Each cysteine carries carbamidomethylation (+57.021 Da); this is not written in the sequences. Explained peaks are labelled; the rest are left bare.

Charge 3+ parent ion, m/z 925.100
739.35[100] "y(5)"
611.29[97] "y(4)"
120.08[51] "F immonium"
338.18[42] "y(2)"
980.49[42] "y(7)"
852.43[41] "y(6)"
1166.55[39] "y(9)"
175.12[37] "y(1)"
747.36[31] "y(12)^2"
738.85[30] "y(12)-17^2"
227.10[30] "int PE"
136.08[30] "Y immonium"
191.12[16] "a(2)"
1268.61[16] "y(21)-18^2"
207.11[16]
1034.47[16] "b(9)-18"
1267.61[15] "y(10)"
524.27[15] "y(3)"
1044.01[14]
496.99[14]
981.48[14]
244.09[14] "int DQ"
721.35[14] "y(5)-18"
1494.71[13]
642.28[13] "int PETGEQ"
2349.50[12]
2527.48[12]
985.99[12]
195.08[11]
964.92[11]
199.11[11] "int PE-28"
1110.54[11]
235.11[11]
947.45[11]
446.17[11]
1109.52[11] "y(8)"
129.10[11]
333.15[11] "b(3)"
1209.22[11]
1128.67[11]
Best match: AFNFDQETVINPETGEQIQSWYR at M+1
Confidence: moderate, 70%
Not ruled out: AFNFDQETVIN[Deamidated]PETGEQIQSWYR [very weak, 20%]
Protein: Dipeptidyl peptidase 3 (DPP3, Q9NY33)
Protein's organism: Homo sapiens
Neutral mass: 2772.278 Da (M+1 peak)

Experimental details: Species: Homo sapiens. Which fragmentation method? HCD.